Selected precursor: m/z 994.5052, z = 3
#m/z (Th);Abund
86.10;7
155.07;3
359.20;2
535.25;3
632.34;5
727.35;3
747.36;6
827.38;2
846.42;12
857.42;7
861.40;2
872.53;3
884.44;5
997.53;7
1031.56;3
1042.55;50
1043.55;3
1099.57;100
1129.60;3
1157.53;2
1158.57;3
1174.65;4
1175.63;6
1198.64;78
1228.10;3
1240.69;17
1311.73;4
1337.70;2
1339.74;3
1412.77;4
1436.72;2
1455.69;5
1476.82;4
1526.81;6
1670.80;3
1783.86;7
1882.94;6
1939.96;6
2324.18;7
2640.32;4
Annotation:
632.34,y6
747.36,y7
846.42,y8
1042.55,y10
1099.57,y11
1198.64,y12
1311.73,y13
1412.77,y14
1526.81,y15
535.25,b4
1157.53,b9
1455.69,b12
1670.80,b14
1783.86,b15
1882.94,b16
1939.96,b17
827.38,b14-NH3²⁺
86.10,L/I immonium
1043.55,y10+i
Ranked matches:
- YKQDPSQFYNALNTIVGPVVDAEGISR (90%)
Chemical formula: C133H205N35O43
Calculated monoisotopic mass: 2980.4931 Da
Explained intensity: 77%
Backbone bonds with an ion: 11 of 26
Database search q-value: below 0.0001
Measured neutral mass: 2980.494 Da

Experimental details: Sample species: Pseudomonas fluorescens. Cultures grown 24 h in BHI broth, pelleted; whole-cell lysates urea-denatured, cysteines alkylated with iodoacetamide, trypsin digested; nanoLC-MS/MS on TripleTOF 6600 with information-dependent acquisition, ProteinPilot search against UniProt P. fluorescens. Conditions of this sample: material: cells; medium: BHI broth; time: 24 h growth; extract: whole-cell lysate, tryptic digest. Protein digestion was performed with trypsin. Instrument of acquisition: TripleTOF 6600.